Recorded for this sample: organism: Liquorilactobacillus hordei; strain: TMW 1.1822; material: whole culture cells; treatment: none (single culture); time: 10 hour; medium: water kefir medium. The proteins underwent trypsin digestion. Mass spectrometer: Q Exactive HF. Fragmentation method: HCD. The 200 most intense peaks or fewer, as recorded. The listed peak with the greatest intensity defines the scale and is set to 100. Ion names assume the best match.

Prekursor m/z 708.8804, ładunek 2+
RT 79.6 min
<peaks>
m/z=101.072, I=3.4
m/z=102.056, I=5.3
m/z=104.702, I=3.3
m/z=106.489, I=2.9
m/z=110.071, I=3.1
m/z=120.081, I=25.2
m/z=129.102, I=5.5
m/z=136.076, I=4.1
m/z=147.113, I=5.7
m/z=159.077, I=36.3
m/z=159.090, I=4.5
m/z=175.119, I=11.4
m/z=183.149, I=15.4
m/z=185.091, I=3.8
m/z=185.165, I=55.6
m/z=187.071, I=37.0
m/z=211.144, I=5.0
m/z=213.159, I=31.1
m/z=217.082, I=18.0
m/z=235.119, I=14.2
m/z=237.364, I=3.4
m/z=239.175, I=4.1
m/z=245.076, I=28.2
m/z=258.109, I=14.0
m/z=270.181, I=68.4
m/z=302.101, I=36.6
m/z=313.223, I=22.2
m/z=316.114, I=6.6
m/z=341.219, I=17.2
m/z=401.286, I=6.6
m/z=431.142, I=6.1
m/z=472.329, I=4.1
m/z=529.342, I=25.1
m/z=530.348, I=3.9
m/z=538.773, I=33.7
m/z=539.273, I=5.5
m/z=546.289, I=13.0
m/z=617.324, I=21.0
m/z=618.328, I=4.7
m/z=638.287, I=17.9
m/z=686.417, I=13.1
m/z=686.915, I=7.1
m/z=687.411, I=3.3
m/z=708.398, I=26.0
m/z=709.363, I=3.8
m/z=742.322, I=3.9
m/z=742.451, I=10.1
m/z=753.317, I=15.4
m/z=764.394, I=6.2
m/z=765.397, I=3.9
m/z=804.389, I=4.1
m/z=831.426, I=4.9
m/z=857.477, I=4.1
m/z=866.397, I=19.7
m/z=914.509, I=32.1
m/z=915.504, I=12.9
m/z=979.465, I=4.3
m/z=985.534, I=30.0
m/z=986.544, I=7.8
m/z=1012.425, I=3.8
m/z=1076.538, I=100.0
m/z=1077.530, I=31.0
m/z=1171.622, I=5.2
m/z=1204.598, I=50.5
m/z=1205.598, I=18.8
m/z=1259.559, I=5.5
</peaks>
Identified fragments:
175.119 → y1 +R
638.287 → y5
753.317 → y6 +D
866.397 → y7 +L
1076.538 → y9 +PI
538.773 → y9^2
1204.598 → y11 +GA
213.159 → b2 +VI
270.181 → b3 +G
341.219 → b4 +A
185.165 → a2
313.223 → a4
159.077 → internal-EG-CO
183.149 → internal-PI-CO
187.071 → internal-EG
211.144 → internal-PI
102.056 → E immonium
136.076 → Y immonium
539.273 → y9^2 iso1
1205.598 → y11 iso1
Assignment: VIGAPILDNYEGR
Match confidence: very strong, 99%
PTMs: none
Theoretical neutral mass: 1415.7409 Da
Precursor error: +3.8 ppm
Matched intensity: 54%
Backbone bonds with an ion: 7 of 12
Residues the ladder does not order: V1-I2, P5-I6, N9-G12